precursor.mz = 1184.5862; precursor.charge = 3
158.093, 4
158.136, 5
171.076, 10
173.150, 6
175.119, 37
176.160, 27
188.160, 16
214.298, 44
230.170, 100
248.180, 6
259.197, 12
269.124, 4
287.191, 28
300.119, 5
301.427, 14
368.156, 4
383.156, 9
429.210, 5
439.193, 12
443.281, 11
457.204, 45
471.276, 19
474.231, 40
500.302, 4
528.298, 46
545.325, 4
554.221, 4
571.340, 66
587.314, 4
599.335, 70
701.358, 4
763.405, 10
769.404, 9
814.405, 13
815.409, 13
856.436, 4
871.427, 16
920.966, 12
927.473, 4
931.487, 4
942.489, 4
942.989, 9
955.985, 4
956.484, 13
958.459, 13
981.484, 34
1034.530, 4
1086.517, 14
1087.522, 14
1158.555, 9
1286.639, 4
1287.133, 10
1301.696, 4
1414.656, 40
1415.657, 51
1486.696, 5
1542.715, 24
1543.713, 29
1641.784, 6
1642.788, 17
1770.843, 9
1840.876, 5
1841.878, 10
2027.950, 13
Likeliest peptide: (+229.16)-GPSGAP(+15.99)GP(+15.99)DGNK(+229.16)GEAGAVGAP(+15.99)GSAGASGP(+15.99)GGLP(+15.99)GER
Reliability: more likely than not
Observed mass: 3550.737 Da
Fragment ions: 175.12 y1, 474.23 y4, 587.31 y5, 701.36 y7, 814.41 y8, 871.43 y9, 958.46 y10, 1086.52 y12, 1414.66 y16, 1542.72 y18, 1641.78 y19, 1840.88 y22, 287.19 b1, 471.28 b3, 528.30 b4, 599.34 b5, 769.40 b7, 763.41 b12++, 856.44 b14++, 955.99 b17++, 158.09 y1-NH3, 457.20 y4-NH3, 259.20 a1, 443.28 a3, 500.30 a4, 571.34 a5, 171.08 P(+15.99)G internal, 300.12 P(+15.99)GE internal, 230.17 cleaved tag, 815.41 y8 13C, 1087.52 y12 13C, 1415.66 y16 13C, 1543.71 y18 13C, 1841.88 y22 13C

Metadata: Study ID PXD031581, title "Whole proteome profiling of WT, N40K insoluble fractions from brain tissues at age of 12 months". Sample organism: Mus musculus. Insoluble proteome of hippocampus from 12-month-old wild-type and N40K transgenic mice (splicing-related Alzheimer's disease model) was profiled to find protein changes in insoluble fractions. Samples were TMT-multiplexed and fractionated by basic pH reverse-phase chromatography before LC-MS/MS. Sample conditions: run type: fraction series; material: hippocampus; time: 12 months of age; extract: RIPA-insoluble fraction (8 M urea, 2% SDS); tmt mix: wild type and N40K transgenic; fraction: 28. Digestion protease: trypsin. Acquisition: HCD on Q Exactive HF.